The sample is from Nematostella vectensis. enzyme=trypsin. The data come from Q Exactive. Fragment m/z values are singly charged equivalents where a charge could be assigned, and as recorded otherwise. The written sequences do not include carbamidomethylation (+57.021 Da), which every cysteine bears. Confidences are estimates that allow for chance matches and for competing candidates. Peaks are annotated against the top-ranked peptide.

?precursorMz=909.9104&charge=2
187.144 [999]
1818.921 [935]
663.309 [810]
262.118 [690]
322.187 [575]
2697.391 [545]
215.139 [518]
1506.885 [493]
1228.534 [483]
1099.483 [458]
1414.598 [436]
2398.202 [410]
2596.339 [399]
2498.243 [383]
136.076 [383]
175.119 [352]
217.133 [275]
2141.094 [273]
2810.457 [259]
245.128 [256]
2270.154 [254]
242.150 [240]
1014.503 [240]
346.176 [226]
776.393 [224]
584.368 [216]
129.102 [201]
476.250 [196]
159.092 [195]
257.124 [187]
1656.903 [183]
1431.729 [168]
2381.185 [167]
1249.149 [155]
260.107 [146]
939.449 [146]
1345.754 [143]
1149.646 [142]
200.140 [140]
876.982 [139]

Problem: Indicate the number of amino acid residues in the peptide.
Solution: Peptide length = 14 residues.

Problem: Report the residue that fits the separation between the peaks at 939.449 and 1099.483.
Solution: Gap of 160.034 observed, consistent with residue mass 160.031 for cysteine (C) with carbamidomethylation.

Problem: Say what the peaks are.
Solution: y1 +R at 175.119, y2 +F at 322.187, y5 +PED at 663.309, y6 +L at 776.393, y7 +Y at 939.449, y8 +C at 1099.483, y9 +E at 1228.534, y10 +W at 1414.598, b3 +AGL at 242.150, immonium Y at 136.076, immonium W at 159.092

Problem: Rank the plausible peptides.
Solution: AGLYWECYLPEDFR
Confidence: 99%
Runners-up: nothing close

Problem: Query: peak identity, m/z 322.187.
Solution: The m/z 322.187 peak is y2, meaning the last 2 residues (FR), charge 1+.